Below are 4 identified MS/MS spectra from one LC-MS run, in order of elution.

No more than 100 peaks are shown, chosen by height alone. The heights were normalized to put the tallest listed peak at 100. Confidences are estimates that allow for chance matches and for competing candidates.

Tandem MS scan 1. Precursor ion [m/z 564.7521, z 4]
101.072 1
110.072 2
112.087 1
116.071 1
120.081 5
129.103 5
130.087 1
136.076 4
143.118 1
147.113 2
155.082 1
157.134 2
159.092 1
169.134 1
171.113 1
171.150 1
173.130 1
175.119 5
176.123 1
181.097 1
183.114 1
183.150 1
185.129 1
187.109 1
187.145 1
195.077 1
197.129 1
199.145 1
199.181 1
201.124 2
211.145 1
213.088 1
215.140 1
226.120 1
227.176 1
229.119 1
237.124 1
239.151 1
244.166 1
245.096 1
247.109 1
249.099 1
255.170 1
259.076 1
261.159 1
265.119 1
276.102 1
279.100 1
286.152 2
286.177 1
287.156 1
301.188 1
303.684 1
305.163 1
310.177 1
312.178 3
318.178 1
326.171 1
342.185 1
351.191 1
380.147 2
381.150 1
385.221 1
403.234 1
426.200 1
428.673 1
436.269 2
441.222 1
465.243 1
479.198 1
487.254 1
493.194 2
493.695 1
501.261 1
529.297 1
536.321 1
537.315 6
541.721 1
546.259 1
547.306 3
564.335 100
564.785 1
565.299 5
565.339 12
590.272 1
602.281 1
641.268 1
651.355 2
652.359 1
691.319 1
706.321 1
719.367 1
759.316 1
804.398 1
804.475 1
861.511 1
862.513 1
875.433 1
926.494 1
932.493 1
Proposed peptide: RGHNEM[Oxidation]DEPM[Oxidation]FTQPLMYK
Estimated confidence: 90%
Close rivals: none close
Elemental formula: C96H146N26O31S3 | Error: -0.7 ppm | Share of listed intensity explained: 14% | Source protein: 2-oxoglutarate dehydrogenase-like, mitochondrial (OGDHL, Q9ULD0) | Species: Homo sapiens
Annotation: 101.07 immonium Q | 110.07 immonium H | 112.09 immonium R-NH3 | 120.08 immonium F | 129.10 y1-H2O | 130.09 y1-NH3 | 136.08 immonium Y | 147.11 y1 | 310.18 y2 | 342.19 PLM internal | 351.19 b3 | 381.15 HNE internal | 428.67 b7^2 | 441.22 y3 | 493.19 b8^2 | 493.70 b8^2 isotope | 541.72 b9^2 | 651.36 y5 | 652.36 y5 isotope

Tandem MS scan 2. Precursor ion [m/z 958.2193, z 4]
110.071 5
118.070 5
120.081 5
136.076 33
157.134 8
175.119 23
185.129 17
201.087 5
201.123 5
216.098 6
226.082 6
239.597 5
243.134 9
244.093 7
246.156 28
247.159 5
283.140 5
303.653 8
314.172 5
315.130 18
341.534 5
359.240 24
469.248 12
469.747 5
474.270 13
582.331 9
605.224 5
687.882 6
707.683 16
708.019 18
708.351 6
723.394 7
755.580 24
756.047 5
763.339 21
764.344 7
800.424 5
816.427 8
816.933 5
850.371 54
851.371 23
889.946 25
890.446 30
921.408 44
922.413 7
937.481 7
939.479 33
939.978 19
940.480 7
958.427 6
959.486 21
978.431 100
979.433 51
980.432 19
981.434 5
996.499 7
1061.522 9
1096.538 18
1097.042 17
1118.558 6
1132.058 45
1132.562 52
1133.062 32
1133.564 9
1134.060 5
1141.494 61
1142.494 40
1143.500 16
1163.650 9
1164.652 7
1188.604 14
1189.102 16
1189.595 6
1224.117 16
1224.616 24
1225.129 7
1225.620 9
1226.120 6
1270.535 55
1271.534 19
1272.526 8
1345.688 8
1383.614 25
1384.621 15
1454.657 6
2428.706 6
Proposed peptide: STDRVLGAHILGPGAGEM[Oxidation]VNEAALALEYGASC[Carbamidomethyl]EDIAR
Estimated confidence: 99%
Close rivals: none close
Elemental formula: C161H261N47O57S2 | Error: +1.8 ppm | Share of listed intensity explained: 90% | Source protein: Dihydrolipoyl dehydrogenase, mitochondrial (DLD, P09622) | Species: Homo sapiens
Annotation: 110.07 immonium H | 136.08 immonium Y | 157.13 AL-CO internal | 175.12 y1 | 185.13 AL internal | 201.09 EA internal | 216.10 GAS internal | 226.08 NE-H2O internal | 243.13 LE internal | 244.09 NE internal | 246.16 y2 | 247.16 y2 isotope | 283.14 GPGA internal | 314.17 ALE internal | 315.13 NEA internal | 359.24 y3 | 469.25 b9^2 | 469.75 b9^2 isotope | 474.27 y4 | 582.33 b11^2 | 687.88 b14^2 | 707.68 b21^3 | 708.02 b21^3 isotope | 708.35 b21^3 2nd isotope | 723.39 b15^2 | 763.34 y6 | 764.34 y6 isotope | 800.42 b8 | 816.43 b17^2 | 816.93 b17^2 isotope | 850.37 y7 | 851.37 y7 isotope | 889.95 b18^2 | 890.45 b18^2 isotope | 921.41 y8 | 922.41 y8 isotope | 937.48 b9 | 939.48 b19^2 | 939.98 b19^2 isotope | 940.48 b19^2 2nd isotope | 978.43 y9 | 979.43 y9 isotope | 980.43 y9 2nd isotope | 981.43 y9 3rd isotope | 996.50 b20^2 | 1096.54 b22^2 | 1097.04 b22^2 isotope | 1132.06 b23^2 | 1132.56 b23^2 isotope | 1133.06 b23^2 2nd isotope | 1133.56 b23^2 3rd isotope | 1141.49 y10 | 1142.49 y10 isotope | 1143.50 y10 2nd isotope | 1163.65 b11 | 1164.65 b11 isotope | 1188.60 b24^2 | 1189.10 b24^2 isotope | 1189.60 b24^2 2nd isotope | 1224.12 b25^2 | 1224.62 b25^2 isotope | 1270.54 y11 | 1271.53 y11 isotope | 1272.53 y11 2nd isotope | 1383.61 y12 | 1384.62 y12 isotope | 1454.66 y13

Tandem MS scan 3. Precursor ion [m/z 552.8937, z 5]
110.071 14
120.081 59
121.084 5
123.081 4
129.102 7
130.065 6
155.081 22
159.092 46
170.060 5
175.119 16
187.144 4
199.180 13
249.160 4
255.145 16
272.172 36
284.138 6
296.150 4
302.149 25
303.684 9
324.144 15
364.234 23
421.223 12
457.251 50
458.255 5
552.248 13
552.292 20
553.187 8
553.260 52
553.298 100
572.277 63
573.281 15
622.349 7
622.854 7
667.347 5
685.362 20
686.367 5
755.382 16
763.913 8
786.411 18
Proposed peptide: ILHIKHWLDSPWPGFFTLDGQPR
Estimated confidence: 90%
Close rivals: none close
Elemental formula: C133H190N34O31 | Error: -0.5 ppm | Share of listed intensity explained: 66% | Source protein: 2-oxoglutarate dehydrogenase complex component E1 (OGDH, Q02218) | Species: Homo sapiens
Annotation: 110.07 immonium H | 120.08 immonium F | 121.08 immonium F isotope | 155.08 PG internal | 159.09 immonium W | 175.12 y1 | 199.18 a2 | 255.15 y2-NH3 | 272.17 y2 | 284.14 PW internal | 296.15 HW-CO internal | 302.15 PGF internal | 324.14 HW internal | 364.23 b3 | 457.25 y4 | 458.26 y4 isotope | 572.28 y5 | 573.28 y5 isotope | 622.35 b10^2 | 622.85 b10^2 isotope | 667.35 y6-H2O | 685.36 y6 | 686.37 y6 isotope | 763.91 b12^2 | 786.41 y7

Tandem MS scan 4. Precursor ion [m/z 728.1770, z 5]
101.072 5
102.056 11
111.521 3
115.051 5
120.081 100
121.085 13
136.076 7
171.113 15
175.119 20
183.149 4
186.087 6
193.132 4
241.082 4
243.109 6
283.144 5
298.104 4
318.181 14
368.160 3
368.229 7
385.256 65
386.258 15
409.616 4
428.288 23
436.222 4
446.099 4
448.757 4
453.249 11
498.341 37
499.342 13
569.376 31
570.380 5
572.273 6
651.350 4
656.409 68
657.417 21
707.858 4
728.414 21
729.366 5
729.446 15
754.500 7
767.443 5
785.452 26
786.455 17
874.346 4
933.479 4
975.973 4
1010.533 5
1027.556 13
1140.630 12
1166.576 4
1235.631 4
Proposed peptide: LGFYGLDESDLDKVFHLPTTTFIGGQESALPLR
Estimated confidence: 90%
Close rivals: none close
Elemental formula: C167H254N40O51 | Error: -0.7 ppm | Share of listed intensity explained: 80% | Source protein: 2-oxoglutarate dehydrogenase complex component E1 (OGDH, Q02218) | Species: Homo sapiens
Annotation: 101.07 immonium Q | 102.06 immonium E | 115.05 GG internal | 120.08 immonium F | 121.09 immonium F isotope | 136.08 immonium Y | 171.11 b2 | 175.12 y1 | 186.09 GQ internal | 193.13 y3^2 | 243.11 GGQ internal | 318.18 b3 | 368.16 GFY internal | 368.23 y3-NH3 | 385.26 y3 | 386.26 y3 isotope | 498.34 y4 | 499.34 y4 isotope | 569.38 y5 | 570.38 y5 isotope | 651.35 b6 | 656.41 y6 | 657.42 y6 isotope | 767.44 y7-H2O | 785.45 y7 | 786.46 y7 isotope | 1010.53 y10-NH3 | 1027.56 y10 | 1140.63 y11 | 1166.58 b21-H2O^2

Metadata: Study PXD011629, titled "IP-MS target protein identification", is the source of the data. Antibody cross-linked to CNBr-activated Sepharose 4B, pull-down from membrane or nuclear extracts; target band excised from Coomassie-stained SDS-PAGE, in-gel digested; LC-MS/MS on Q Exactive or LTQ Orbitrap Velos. Sample details: material: SDS-PAGE gel band of immunoprecipitate; treatment: immunoprecipitation with monoclonal antibody; extract: antibody pull-down, in-gel digest. The protease used was trypsin. The method of fragmentation was HCD.